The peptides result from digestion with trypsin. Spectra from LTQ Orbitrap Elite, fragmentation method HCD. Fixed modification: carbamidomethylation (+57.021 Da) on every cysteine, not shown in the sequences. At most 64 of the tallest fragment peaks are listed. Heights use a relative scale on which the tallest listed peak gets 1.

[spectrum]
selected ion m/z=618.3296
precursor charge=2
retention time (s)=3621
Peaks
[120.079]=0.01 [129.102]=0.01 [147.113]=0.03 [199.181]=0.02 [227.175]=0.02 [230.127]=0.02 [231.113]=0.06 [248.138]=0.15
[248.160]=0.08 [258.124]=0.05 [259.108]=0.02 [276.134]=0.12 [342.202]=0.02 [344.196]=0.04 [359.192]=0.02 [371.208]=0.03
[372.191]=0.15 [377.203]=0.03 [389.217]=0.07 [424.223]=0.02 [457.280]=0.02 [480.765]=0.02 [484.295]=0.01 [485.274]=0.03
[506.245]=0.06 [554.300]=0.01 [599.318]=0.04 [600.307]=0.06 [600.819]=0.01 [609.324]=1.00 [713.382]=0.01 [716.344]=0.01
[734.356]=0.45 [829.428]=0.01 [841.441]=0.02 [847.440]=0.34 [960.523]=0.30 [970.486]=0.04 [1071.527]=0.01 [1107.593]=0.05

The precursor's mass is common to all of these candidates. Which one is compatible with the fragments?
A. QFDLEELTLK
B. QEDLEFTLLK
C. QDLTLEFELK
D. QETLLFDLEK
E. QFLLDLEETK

The answer is E. Ion matches (b and y): 6 for A, 3 for B, 3 for C, 3 for D and 13 for E.

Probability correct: 99%
Peaks accounted for:
ion	m/z
parent-H2O²⁺	609.324
y6	734.356
y7	847.440
y8	960.523
b3-NH3	372.191
a2	248.138
b2	276.134
y2	248.160
b3	389.217
y4	506.245
b5-NH3	600.307
y9	1107.593
b2-H2O	258.124
b5-H2O	599.318
b8-H2O	970.486
y3	377.203
b4-NH3	485.274
b3-H2O	371.208
y1	147.113
int. LLD	342.202
int. LL-CO	199.181
y8²⁺	480.765
b2-NH3	259.108
int. LL	227.175
b7-H2O	841.441
y3-H2O	359.192
y7²⁺	424.223
y6-H2O	716.344
b4-H2O	484.295
y7-H2O	829.428
y1-H2O	129.102
b9-H2O	1071.527
b6-NH3	713.382
immonium F	120.079
y9²⁺	554.300